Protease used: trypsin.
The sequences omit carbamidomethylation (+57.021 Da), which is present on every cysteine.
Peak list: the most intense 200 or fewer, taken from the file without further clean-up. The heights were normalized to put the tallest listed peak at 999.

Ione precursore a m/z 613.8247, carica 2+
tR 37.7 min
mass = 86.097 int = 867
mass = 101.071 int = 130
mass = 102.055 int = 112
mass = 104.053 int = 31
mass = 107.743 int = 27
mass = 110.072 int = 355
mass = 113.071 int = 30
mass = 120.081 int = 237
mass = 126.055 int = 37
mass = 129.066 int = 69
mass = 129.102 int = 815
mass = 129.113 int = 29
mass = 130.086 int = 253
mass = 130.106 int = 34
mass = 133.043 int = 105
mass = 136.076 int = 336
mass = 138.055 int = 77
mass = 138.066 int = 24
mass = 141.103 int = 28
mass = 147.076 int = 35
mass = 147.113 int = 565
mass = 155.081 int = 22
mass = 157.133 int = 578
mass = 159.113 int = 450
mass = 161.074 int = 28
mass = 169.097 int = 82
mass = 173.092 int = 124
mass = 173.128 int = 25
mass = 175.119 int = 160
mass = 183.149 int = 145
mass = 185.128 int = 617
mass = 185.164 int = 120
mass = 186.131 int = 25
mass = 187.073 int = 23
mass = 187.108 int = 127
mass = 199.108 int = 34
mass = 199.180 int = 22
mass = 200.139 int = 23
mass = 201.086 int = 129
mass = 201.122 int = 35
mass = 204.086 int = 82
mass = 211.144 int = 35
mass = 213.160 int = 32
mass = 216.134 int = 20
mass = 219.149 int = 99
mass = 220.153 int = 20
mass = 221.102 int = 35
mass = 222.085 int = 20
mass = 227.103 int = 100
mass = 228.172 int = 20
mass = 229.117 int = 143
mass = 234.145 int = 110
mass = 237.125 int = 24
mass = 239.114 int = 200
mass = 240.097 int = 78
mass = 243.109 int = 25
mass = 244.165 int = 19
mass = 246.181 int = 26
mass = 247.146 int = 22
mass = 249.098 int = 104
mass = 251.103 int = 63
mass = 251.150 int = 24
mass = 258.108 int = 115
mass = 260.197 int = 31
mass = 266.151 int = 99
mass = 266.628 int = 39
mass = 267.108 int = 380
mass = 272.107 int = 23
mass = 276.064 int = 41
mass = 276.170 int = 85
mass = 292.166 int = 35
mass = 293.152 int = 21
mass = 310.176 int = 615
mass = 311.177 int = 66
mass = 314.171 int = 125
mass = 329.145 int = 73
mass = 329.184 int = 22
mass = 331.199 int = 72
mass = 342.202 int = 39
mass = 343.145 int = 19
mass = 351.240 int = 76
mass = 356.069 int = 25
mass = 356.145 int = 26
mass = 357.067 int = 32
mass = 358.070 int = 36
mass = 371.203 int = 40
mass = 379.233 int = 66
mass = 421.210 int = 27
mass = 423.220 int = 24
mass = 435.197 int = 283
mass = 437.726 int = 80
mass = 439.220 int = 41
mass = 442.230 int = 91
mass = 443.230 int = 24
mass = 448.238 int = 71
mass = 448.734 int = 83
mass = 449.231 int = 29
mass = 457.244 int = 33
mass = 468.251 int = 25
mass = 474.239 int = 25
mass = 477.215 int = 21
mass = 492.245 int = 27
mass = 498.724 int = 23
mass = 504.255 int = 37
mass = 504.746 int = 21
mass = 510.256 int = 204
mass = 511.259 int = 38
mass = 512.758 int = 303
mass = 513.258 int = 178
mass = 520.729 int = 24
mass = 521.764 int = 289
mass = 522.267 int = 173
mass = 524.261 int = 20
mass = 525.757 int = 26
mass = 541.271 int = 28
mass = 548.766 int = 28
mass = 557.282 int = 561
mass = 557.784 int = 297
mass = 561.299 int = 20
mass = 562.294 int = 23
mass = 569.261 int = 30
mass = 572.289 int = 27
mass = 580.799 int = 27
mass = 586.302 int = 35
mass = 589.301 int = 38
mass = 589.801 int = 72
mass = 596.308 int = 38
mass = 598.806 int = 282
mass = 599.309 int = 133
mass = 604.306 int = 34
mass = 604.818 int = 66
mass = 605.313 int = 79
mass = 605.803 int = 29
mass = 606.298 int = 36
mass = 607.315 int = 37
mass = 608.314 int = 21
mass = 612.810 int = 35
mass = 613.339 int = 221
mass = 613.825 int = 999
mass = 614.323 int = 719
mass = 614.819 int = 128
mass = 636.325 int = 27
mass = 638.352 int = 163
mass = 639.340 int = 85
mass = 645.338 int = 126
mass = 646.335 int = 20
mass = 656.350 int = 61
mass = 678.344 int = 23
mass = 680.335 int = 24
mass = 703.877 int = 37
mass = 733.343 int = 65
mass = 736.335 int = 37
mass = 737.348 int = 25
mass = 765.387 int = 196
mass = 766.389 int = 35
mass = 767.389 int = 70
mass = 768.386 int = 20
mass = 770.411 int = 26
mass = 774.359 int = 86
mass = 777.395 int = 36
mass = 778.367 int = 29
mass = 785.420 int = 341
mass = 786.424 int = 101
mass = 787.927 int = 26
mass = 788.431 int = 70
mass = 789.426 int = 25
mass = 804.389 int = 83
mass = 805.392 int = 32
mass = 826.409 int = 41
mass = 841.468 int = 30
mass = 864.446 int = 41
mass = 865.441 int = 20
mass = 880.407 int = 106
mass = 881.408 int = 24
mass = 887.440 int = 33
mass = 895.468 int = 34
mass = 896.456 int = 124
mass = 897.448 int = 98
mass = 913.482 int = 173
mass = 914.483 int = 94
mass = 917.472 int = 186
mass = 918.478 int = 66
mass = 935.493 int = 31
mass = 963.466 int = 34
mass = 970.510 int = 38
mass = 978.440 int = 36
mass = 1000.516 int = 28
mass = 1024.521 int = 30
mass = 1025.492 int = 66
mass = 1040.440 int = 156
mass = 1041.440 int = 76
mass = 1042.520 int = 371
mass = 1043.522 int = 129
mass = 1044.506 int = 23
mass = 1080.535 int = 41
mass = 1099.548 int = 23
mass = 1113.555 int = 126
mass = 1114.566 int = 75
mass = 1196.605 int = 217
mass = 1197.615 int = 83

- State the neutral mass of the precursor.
  That works out to 1225.635 Da: (m/z − 1.00728) × 2.

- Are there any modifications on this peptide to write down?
  No, nothing to report.

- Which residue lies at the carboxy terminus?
  The residue is lysine (K).

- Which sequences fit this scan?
  LAEQFKAEYK
Match confidence: 0.99

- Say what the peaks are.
  y1	147.11
y2	310.18
y3	439.22
y4	510.26
y5	638.35
y6	785.42
y7	913.48
y7++	457.24
y8	1042.52
y8++	521.76
y9	1113.56
y9++	557.28
b2	185.13
b3	314.17
b4	442.23
b5	589.30
b7	788.43
b8	917.47
b9	1080.54
y1-H2O	129.10
y1-NH3	130.09
y2-H2O	292.17
y2-NH3	293.15
y3-H2O	421.21
y4-H2O	492.25
y7-H2O	895.47
y7-NH3	896.46
y7-H2O++	448.24
y7-NH3++	448.73
y8-NH3	1025.49
y8-H2O++	512.76
y9-NH3++	548.77
a2	157.13
a5	561.30
precursor-H2O++	604.82
precursor-NH3++	605.31
precursor++	613.83
internal AE-CO	173.09
internal KA	200.14
internal AE	201.09
internal EQ-H2O	240.10
internal EQ	258.11
internal FK	276.17
internal AEQ	329.15
internal KAE	329.18
L/I immonium	86.10
Q immonium	101.07
E immonium	102.06
F immonium	120.08
Y immonium	136.08
y1-H2O 13C	130.11
b2 13C	186.13
y2 13C	311.18
b4 13C	443.23
y7-NH3++ 13C	449.23
y4 13C	511.26
y8-H2O++ 13C	513.26
y8++ 13C	522.27
y9++ 13C	557.78
precursor++ 13C	614.32
y6 13C	786.42
y7 13C	914.48
b8 13C	918.48
y8 13C	1043.52
y9 13C	1114.57